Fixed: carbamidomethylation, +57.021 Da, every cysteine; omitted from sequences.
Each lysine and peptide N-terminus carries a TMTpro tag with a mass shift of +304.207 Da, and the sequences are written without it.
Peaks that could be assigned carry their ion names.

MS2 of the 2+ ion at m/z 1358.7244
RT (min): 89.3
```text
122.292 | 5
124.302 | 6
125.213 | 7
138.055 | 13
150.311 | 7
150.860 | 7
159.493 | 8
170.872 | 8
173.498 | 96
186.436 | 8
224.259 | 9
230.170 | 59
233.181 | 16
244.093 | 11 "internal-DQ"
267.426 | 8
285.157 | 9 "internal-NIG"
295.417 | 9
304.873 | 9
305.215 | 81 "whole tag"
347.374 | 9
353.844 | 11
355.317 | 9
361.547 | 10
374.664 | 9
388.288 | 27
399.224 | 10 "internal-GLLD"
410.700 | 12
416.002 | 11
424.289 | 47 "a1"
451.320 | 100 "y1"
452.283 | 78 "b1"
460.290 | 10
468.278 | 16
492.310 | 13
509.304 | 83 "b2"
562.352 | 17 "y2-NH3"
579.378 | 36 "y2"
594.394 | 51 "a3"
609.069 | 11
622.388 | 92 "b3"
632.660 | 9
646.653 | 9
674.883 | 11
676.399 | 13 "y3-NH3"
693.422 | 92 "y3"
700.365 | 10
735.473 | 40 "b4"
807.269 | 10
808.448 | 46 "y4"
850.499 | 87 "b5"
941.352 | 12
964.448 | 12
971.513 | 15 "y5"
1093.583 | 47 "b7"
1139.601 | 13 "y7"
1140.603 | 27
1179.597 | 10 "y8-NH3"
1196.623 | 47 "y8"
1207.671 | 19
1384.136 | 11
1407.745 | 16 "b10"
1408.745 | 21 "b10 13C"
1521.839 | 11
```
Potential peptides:
  FGLLDQDLSNIGPAYDNQK 99%
PTMs: only the fixed ones | Formula: C109[13C]14H192N26[15N]4O38 | Calculated monoisotopic mass: 2715.4365 Da | Mass error: -0.8 ppm | Share of listed intensity explained: 65% | Measured neutral mass: 2715.434 Da | Order not fixed by the main ion series: Q6-D7, L8-N10, P13-A14

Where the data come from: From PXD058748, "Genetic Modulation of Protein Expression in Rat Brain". In terms of species, the sample is from Rattus norvegicus. Digestion enzyme: trypsin. Precursors were fragmented using HCD; instrument: Orbitrap Fusion.